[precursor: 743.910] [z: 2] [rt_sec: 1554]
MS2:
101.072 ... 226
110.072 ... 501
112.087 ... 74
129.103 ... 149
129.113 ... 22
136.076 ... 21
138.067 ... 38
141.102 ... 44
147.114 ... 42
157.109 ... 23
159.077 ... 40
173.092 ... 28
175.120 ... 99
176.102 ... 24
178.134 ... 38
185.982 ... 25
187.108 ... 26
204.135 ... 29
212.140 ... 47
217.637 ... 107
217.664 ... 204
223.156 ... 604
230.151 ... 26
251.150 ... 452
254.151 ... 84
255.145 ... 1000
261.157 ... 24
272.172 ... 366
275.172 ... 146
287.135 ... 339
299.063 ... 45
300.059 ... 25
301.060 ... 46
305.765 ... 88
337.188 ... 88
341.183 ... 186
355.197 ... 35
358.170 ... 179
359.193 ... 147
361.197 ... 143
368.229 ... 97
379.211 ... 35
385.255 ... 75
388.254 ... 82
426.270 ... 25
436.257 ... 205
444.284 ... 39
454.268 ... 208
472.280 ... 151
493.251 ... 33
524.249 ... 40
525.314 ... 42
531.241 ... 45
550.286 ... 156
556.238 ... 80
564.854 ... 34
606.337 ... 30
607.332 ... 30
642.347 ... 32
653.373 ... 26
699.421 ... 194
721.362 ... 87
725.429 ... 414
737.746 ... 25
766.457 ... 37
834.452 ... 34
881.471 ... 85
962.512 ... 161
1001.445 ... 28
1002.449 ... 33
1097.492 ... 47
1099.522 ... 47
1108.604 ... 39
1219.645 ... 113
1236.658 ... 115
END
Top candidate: HIQNIDIQHLAGK
Probability correct: 99%
PTMs: none
Molecular formula: C65H107N21O19
Intensity explained: 38%
Cleavages seen: 11 of 12
Neutral mass: 1485.805 Da
Order not shown by the fragments: H1-I2
Fragment annotation: 101.072: Imm-Q, 110.072: Imm-H, 129.103: y1-H2O, 147.114: y1, 187.108: y2-NH3, 204.135: y2, 223.156: a2, 251.150: b2, 275.172: y3, 361.197: b3-H2O, 379.211: b3, 388.254: y4, 493.251: b4, 525.314: y5, 550.286: b9²⁺, 606.337: b5, 642.347: b11²⁺, 653.373: y6, 721.362: b6, 766.457: y7, 834.452: b7, 962.512: b8, 1108.604: y10, 1219.645: y11-NH3, 1236.658: y11

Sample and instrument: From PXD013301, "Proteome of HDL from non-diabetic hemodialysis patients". The sample analysed here came from Homo sapiens. Sample details: material: HDL from plasma; clinical group: healthy control (potential kidney donor). Enzymatic digestion was performed using trypsin. Instrument used: Q Exactive.